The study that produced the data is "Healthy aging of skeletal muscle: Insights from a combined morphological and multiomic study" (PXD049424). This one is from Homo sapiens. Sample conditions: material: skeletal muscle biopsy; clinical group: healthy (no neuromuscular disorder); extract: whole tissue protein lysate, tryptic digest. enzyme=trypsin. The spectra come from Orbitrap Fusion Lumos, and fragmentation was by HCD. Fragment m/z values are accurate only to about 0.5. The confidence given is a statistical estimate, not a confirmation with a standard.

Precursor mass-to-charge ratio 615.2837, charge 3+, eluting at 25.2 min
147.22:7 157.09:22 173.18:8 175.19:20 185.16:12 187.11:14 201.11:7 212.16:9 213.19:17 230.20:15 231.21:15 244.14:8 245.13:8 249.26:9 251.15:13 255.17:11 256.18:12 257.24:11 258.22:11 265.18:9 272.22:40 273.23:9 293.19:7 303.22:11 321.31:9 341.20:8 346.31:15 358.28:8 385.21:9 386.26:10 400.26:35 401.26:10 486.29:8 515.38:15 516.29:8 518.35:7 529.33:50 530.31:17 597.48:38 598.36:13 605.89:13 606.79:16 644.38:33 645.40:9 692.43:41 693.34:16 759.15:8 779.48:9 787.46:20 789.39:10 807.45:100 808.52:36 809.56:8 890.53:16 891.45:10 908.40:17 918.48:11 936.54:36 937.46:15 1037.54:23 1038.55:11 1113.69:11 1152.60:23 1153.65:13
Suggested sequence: KSLGEEYTEDYEQPR
P(correct): 0.99
Alternatives: none close
Monoisotopic mass: 1842.8272 Da; Precursor mass error: +1.1 ppm; Intensity explained: 60%; Cleavages seen: 10 of 14; Protein match: Nebulin-related-anchoring protein (NRAP, Q86VF7); Species: Homo sapiens; Observed mass: 1842.829 Da; Order not fixed by the main ion series: K1-G4, Y7-T8
Marked peaks:
175.19 y(1)
201.11 y(3)++
255.17 y(2)-NH3
258.22 b(5)++
265.18 y(4)++
272.22 y(2)
358.28 a(4)
386.26 b(4)
400.26 y(3)
401.26 y(3) M+1
515.38 b(5)
529.33 y(4)
530.31 y(4) M+1
644.38 b(6)
645.40 b(6) M+1
692.43 y(5)
693.34 y(5) M+1
807.45 y(6)
808.52 y(6) M+1
890.53 b(8)-H2O
891.45 b(8)-H2O M+1
908.40 b(8)
918.48 y(7)-H2O
936.54 y(7)
937.46 y(7) M+1
1037.54 y(8) or b(9)
1152.60 b(10)
1153.65 b(10) M+1